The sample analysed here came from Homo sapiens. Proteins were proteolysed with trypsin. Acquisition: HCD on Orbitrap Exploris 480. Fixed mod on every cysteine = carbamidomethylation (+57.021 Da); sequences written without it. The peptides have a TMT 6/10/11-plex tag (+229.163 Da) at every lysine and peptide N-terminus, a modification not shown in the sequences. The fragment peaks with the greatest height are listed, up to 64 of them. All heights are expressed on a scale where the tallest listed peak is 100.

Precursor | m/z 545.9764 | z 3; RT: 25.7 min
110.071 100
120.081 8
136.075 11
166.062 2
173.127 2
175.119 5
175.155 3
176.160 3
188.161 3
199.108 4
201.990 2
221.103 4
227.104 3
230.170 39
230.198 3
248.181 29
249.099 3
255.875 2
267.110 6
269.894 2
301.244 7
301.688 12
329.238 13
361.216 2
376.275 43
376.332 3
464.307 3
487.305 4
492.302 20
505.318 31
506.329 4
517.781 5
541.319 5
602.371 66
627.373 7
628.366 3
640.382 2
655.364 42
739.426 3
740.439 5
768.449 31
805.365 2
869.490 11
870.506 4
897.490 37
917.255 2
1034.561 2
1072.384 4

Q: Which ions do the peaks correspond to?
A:
m/z 376.28: y1 +K
m/z 505.32: y2 +E
m/z 602.37: y3 +P
m/z 301.69: y3(2+)
m/z 739.43: y4 +H
m/z 329.24: b1 +V
m/z 492.30: b2 +Y
m/z 655.36: b3 +Y
m/z 768.45: b4 +L
m/z 897.49: b5 +E
m/z 517.78: b6(2+) +H
m/z 487.31: y2-H2O
m/z 361.22: y4-H2O(2+)
m/z 301.24: a1
m/z 464.31: a2
m/z 627.37: a3
m/z 869.49: a5
m/z 199.11: internal PE-CO
m/z 227.10: internal PE
m/z 249.10: internal EH-H2O
m/z 267.11: internal EH
m/z 110.07: H immonium
m/z 136.08: Y immonium
m/z 230.17: tag ion

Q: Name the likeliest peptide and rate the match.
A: VYYLEHPEK (confident)

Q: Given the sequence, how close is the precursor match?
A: Taking 545.9764 as the calculated m/z, the error equals 0.0 ppm.